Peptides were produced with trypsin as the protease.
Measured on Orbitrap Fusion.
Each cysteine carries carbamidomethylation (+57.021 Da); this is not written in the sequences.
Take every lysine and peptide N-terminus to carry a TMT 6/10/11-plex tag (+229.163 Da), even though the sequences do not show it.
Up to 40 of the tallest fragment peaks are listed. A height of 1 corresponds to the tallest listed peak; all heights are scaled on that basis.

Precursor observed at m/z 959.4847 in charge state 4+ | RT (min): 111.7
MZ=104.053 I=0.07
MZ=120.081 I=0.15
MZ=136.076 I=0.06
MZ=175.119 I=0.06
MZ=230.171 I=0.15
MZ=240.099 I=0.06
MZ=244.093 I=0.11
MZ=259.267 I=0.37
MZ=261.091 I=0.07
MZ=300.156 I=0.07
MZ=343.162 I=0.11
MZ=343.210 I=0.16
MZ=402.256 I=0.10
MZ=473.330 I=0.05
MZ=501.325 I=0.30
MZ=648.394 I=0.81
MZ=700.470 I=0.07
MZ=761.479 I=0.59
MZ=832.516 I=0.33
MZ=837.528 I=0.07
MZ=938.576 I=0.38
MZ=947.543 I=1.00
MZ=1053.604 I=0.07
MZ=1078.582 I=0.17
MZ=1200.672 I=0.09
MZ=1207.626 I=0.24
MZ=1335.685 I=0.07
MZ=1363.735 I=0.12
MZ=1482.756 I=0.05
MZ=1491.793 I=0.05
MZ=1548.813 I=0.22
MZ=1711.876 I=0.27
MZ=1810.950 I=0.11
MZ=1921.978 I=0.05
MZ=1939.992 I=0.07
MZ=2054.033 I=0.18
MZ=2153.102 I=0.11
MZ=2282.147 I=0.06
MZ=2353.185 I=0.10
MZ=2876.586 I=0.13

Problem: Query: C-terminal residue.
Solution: Residue: arginine (R).

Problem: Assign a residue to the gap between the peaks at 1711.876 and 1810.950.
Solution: For a gap of 99.074, the match is valine (V), with residue mass 99.068.

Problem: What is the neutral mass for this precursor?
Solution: Applying (m/z − 1.00728) × 4 yields 3833.910 Da.

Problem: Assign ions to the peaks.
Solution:
* 175.119 = y(1) +R
* 343.210 = y(3) +PA
* 700.470 = y(4) +K
* 837.528 = y(5) +H
* 938.576 = y(6) +T
* 1053.604 = y(7) +D
* 1200.672 = y(8) +F
* 1363.735 = y(9) +Y
* 1491.793 = y(10) +Q
* 1548.813 = y(11) +G
* 1711.876 = y(12) +Y
* 1810.950 = y(13) +V
* 1939.992 = y(14) +E
* 2054.033 = y(15) +N
* 2153.102 = y(16) +V
* 2282.147 = y(17) +E
* 2353.185 = y(18) +A
* 402.256 = b(2) +AT
* 501.325 = b(3) +V
* 648.394 = b(4) +F
* 761.479 = b(5) +I
* 832.516 = b(6) +A
* 947.543 = b(7) +D
* 1078.582 = b(8) +M
* 1207.626 = b(9) +E
* 1335.685 = b(10) +Q
* 1482.756 = b(11) +F
* 1921.978 = y(14)-18
* 473.330 = a(3)
* 244.093 = internal NE
* 261.091 = internal ME
* 300.156 = internal IAD
* 343.162 = internal EVN
* 104.053 = immonium M
* 120.081 = immonium F
* 136.076 = immonium Y
* 230.171 = intact tag

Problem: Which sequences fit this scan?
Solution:
1) ATVFIADMEQFAEVNEVYGQYFDTHKPAR [almost certain]

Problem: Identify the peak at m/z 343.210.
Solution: m/z 343.210 represents y(3), namely the last 3 residues (PAR), charge 1+.

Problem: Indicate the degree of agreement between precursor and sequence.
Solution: The mass error is -0.8 ppm, as the calculated m/z is 959.4855.

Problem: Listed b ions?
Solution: b2, b3, b4, b5, b6, b7, b8, b9, b10 and b11.